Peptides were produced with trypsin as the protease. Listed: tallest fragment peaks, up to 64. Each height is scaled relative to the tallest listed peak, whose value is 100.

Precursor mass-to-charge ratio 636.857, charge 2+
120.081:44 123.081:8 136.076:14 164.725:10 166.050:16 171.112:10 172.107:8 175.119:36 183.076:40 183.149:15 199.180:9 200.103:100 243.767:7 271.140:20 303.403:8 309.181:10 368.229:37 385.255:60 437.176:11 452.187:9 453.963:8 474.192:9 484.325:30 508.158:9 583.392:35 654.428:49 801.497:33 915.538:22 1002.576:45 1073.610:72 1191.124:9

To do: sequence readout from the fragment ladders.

The precursor has m/z 636.857 and charge 2+, which gives a neutral mass of 1271.699 Da.

y ions, from the C-terminus, starting at water plus a proton (19.018):
y1 175.119: +156.101 = R
y3 385.255: +210.136 = possibly L/I + P (order not shown)
y4 484.325: +99.070 = V
y5 583.392: +99.067 = V
y6 654.428: +71.036 = A
y7 801.497: +147.069 = F
y8 915.538: +114.041 = N
y9 1002.576: +87.038 = S
y10 1073.610: +71.034 = A
Last y ion to whole peptide (MH+): 199.10 = possibly A + Q (order not shown)

In the b series, reading runs from the N-terminus and begins at a proton (1.007):
b2 200.103: +199.096 = possibly A + Q (order not shown)
b3 271.140: +71.037 = A

What the steps support is {199.096}ASNFAVV{210.136}R; they leave the rest open.

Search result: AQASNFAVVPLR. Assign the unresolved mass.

Gap 199.096 -> AQ (199.096)
Gap 210.136 -> PL (210.137)
Calculated mass 1271.699 Da; observed 1271.699 Da.

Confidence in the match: near certain
Peaks accounted for: 175.119 y1 | 385.255 y3 | 484.325 y4 | 583.392 y5 | 654.428 y6 | 801.497 y7 | 915.538 y8 | 1002.576 y9 | 1073.610 y10 | 200.103 b2 | 271.140 b3 | 368.229 y3-NH3 | 183.076 b2-NH3 | 172.107 a2 | 171.112 internal AV | 120.081 imm F